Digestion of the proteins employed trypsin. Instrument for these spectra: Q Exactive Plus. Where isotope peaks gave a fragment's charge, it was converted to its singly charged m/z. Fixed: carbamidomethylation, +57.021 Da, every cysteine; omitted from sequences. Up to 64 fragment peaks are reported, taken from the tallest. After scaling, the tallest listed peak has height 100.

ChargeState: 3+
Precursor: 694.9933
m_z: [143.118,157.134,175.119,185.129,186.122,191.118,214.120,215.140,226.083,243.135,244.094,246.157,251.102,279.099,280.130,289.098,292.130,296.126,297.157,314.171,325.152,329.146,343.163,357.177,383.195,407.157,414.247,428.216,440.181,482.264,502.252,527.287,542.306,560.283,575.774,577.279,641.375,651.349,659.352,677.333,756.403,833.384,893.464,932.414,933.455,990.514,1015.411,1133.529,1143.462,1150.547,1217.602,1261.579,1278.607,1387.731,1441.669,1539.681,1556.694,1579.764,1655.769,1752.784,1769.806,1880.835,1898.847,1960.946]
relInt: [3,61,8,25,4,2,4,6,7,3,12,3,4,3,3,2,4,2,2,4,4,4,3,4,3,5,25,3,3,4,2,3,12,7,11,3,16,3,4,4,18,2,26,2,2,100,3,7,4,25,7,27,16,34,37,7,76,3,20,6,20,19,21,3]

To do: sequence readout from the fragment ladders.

The 3+ precursor at m/z 694.9933 corresponds to a neutral mass of 2081.958 Da.

y fragments, read from the C-terminus, starting with one water and one proton (19.018):
y1 175.119: +156.101 = R
y2 246.157: +71.038 = A
y4 414.247: +168.090 = possibly A + P
y5 542.306: +128.059 = Q
y6 641.375: +99.069 = V
y7 756.403: +115.028 = D
y8 893.464: +137.061 = H
y9 990.514: +97.050 = P
y10 1150.547: +160.033 = C(+57.02)
y11 1278.607: +128.060 = Q
y12 1441.669: +163.062 = Y
y13 1556.694: +115.025 = D
y14 1655.769: +99.075 = V
y15 1769.806: +114.037 = N
y16 1898.847: +129.041 = E
What is left from the last y ion to MH+: 184.12 = possibly A + L/I

b ladder from the N-terminus, baseline proton = 1.007:
b2 185.129: +184.122 = possibly A + L/I
b3 314.171: +129.042 = E
b4 428.216: +114.045 = N
b5 527.287: +99.071 = V

What the steps support is {184.122}ENVDYQCPHDVQ{168.090}AR; they leave the rest open.

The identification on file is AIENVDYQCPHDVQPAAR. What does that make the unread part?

AI weighs 184.121, for the gap of 184.122.
PA weighs 168.090, for the gap of 168.090.
The whole peptide comes to 2081.959 Da, against 2081.958 measured.

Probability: 99%
Annotation: 175.119 (y1 +R), 246.157 (y2 +A), 414.247 (y4 +PA), 542.306 (y5 +Q), 641.375 (y6 +V), 756.403 (y7 +D), 893.464 (y8 +H), 990.514 (y9 +P), 1150.547 (y10 +C), 575.774 (y10^2), 1278.607 (y11 +Q), 1441.669 (y12 +Y), 1556.694 (y13 +D), 1655.769 (y14 +V), 1769.806 (y15 +N), 1898.847 (y16 +E), 185.129 (b2 +AI), 314.171 (b3 +E), 428.216 (b4 +N), 527.287 (b5 +V), 1133.529 (y10-NH3), 1261.579 (y11-NH3), 1539.681 (y13-NH3), 1752.784 (y15-NH3), 1880.835 (y16-H2O), 157.134 (a2), 186.122 (internal NV-CO), 214.120 (internal NV), 215.140 (internal IE-CO), 226.083 (internal EN-H2O), 243.135 (internal IE), 244.094 (internal EN), 251.102 (internal DY-CO), 279.099 (internal DY), 289.098 (internal QC), 292.130 (internal YQ), 297.157 (internal QPA), 325.152 (internal ENV-H2O), 329.146 (internal NVD), 343.163 (internal ENV), 357.177 (internal IEN), 407.157 (internal DYQ), 577.279 (internal PHDVQ)